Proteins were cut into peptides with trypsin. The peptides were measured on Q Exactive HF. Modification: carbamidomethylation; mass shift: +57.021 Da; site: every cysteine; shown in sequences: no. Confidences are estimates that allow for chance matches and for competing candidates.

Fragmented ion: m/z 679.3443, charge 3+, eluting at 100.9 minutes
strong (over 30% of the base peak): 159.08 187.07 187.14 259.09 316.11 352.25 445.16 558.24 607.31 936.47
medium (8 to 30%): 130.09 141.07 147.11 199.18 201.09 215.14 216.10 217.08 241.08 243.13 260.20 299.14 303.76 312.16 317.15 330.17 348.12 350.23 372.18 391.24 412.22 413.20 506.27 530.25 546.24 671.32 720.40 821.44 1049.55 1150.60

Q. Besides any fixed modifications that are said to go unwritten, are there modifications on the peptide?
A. No modification to report.

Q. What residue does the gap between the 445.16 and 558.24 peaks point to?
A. The gap equals 113.08 and corresponds to leucine or isoleucine (L/I), which has a residue mass of 113.08.

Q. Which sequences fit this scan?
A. {"DAEEIISQTIDTITDMIK": "almost certain"}

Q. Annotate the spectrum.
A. 159.08 = a2, 187.07 = b2, 445.16 = b4, 936.47 = y8, 259.09 = internal EE, 316.11 = b3, 607.31 = y5, 558.24 = b5, 187.14 = internal TI-CO, 821.44 = y7, 330.17 = internal TID, 215.14 = internal TI, 147.11 = y1, 299.14 = internal SQT-H2O, 312.16 = internal TID-H2O, 216.10 = internal SQ, 241.08 = internal EE-H2O, 372.18 = internal EEI, 391.24 = y3, 348.12 = internal TDM, 720.40 = y6, 260.20 = y2, 1049.55 = y9, 217.08 = internal DT, 506.27 = y4, 130.09 = y1-NH3, 530.25 = a5, 1150.60 = y10, 201.09 = internal AE, 243.13 = internal EI, 317.15 = internal SQT, 671.32 = b6

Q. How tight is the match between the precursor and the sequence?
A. With a calculated m/z of 679.3416, the error comes to +3.9 ppm.

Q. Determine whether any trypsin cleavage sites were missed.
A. No missed sites.